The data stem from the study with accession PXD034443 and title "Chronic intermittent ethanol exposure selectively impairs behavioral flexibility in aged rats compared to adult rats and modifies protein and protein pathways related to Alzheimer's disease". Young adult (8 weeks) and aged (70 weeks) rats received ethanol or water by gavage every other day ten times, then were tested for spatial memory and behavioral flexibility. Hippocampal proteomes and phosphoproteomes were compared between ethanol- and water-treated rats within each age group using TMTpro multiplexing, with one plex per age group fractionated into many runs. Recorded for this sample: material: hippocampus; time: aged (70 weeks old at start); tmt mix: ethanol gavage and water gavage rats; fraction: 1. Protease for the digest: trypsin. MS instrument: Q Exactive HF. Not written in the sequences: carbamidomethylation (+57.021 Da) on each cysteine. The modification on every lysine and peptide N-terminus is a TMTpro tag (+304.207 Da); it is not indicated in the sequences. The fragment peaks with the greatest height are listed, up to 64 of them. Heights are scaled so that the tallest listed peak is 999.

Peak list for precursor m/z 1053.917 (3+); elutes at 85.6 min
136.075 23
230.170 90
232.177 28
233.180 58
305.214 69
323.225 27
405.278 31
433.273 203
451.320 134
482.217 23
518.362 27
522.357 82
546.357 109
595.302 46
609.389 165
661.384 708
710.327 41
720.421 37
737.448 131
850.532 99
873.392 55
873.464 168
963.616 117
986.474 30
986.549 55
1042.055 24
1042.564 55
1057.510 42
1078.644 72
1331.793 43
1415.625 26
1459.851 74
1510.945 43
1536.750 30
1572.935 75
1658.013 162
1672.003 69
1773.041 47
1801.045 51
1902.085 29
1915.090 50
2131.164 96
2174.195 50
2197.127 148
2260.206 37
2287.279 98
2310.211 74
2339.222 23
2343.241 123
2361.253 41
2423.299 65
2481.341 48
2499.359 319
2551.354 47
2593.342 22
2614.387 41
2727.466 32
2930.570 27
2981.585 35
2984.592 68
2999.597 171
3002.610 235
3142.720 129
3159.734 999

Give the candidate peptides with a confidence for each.
QIDPDLGSQEDFKDLLQSAK
Probability: 99%

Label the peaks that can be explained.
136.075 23 unassigned
230.170 90 unassigned
232.177 28 unassigned
233.180 58 unassigned
305.214 69 cleaved tag
323.225 27 unassigned
405.278 31 a1
433.273 203 b1
451.320 134 y1
482.217 23 unassigned
518.362 27 a2
522.357 82 y2
546.357 109 b2
595.302 46 unassigned
609.389 165 y3
661.384 708 b3
710.327 41 unassigned
720.421 37 y4-NH3
737.448 131 y4
850.532 99 y5
873.392 55 unassigned
873.464 168 b5
963.616 117 y6
986.474 30 unassigned
986.549 55 b6
1042.055 24 unassigned
1042.564 55 unassigned
1057.510 42 unassigned
1078.644 72 y7
1331.793 43 unassigned
1415.625 26 unassigned
1459.851 74 unassigned
1510.945 43 y8
1536.750 30 unassigned
1572.935 75 unassigned
1658.013 162 y9
1672.003 69 unassigned
1773.041 47 y10
1801.045 51 unassigned
1902.085 29 y11
1915.090 50 unassigned
2131.164 96 unassigned
2174.195 50 y14
2197.127 148 b14
2260.206 37 unassigned
2287.279 98 y15
2310.211 74 b15
2339.222 23 unassigned
2343.241 123 unassigned
2361.253 41 unassigned
2423.299 65 b16
2481.341 48 y17-H2O
2499.359 319 y17
2551.354 47 b17
2593.342 22 unassigned
2614.387 41 y18
2727.466 32 y19
2930.570 27 unassigned
2981.585 35 unassigned
2984.592 68 unassigned
2999.597 171 unassigned
3002.610 235 unassigned
3142.720 129 unassigned
3159.734 999 p

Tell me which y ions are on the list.
y1, y2, y3, y4, y5, y6, y7, y8, y9, y10, y11, y14, y15, y17, y18 and y19.

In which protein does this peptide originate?
Amino acid transporter heavy chain SLC3A2 (Slc3a2, Q794F9), residues 172 to 191.